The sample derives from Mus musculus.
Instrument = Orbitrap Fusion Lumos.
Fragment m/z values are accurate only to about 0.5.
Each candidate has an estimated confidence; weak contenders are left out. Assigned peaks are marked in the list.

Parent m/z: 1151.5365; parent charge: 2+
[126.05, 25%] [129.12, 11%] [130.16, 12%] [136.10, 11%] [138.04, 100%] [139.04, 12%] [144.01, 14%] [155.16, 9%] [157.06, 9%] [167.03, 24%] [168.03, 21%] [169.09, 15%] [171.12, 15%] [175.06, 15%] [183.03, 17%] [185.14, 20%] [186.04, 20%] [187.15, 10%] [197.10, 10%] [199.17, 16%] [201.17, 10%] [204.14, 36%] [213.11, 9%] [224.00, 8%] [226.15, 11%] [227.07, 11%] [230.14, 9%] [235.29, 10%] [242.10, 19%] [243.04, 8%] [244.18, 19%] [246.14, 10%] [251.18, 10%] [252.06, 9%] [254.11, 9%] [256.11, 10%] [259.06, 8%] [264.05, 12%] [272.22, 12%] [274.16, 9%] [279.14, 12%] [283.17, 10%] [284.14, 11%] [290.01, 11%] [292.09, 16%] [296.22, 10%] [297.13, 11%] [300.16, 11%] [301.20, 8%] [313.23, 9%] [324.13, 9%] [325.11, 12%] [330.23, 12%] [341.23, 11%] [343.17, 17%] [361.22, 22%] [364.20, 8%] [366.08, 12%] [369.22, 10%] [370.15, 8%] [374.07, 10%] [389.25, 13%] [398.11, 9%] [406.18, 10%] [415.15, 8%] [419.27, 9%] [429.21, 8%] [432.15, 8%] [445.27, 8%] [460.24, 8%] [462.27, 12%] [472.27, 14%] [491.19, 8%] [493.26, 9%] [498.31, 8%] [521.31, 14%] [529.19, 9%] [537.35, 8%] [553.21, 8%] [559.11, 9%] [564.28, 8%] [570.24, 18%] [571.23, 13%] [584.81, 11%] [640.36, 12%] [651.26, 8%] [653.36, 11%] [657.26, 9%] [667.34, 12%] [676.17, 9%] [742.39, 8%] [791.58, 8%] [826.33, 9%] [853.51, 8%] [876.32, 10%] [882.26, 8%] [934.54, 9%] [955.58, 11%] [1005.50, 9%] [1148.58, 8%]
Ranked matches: unidentified